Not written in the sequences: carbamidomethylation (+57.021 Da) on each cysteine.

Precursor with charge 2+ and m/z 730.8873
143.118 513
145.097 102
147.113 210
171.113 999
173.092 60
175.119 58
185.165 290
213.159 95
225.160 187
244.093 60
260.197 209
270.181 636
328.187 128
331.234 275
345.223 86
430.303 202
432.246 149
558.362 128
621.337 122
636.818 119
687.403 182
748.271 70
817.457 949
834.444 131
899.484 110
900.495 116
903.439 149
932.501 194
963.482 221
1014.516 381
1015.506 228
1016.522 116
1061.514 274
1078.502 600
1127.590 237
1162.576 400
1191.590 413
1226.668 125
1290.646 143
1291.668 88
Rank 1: AVVLDEM(+15.99)EQVALK (prob. 0.99)
Modified residues: oxidation on M7
Formula: C63H109N15O22S
Theoretical neutral mass: 1459.7592 Da
Backbone bonds with an ion: 11 of 12
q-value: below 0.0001
Protein's organism: Bdellovibrio bacteriovorus
Observed mass: 1459.760 Da
Stretches of unproven order: A1-V2
What each peak is: {"y1": 147.113, "y2": 260.197, "y3": 331.234, "y4": 430.303, "y5": 558.362, "y6": 687.403, "y7": 834.444, "y8": 963.482, "y9": 1078.502, "y10": 1191.590, "b2": 171.113, "b3": 270.181, "y8-CH4SO": 899.484, "y9-CH4SO": 1014.516, "y10-CH4SO": 1127.590, "y11-CH4SO": 1226.668, "a2": 143.118, "int(VL-CO)": 185.165, "int(VL)": 213.159, "int(VLD)": 328.187, "y8-CH4SO iso1": 900.495}
Further peaks fit a co-eluting peptide: TAQTEDPVFEAVR (2+), giving b2 173.092, y1 175.119, y3 345.223, y5 621.337, y7 817.457, y10 1162.576

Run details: Recorded for this sample: organism: Bdellovibrio bacteriovorus; material: cells; extract: whole cell extract; method: Q Exactive, HCD, 120 min gradient. Enzymatic digestion was performed using trypsin. These are HCD spectra.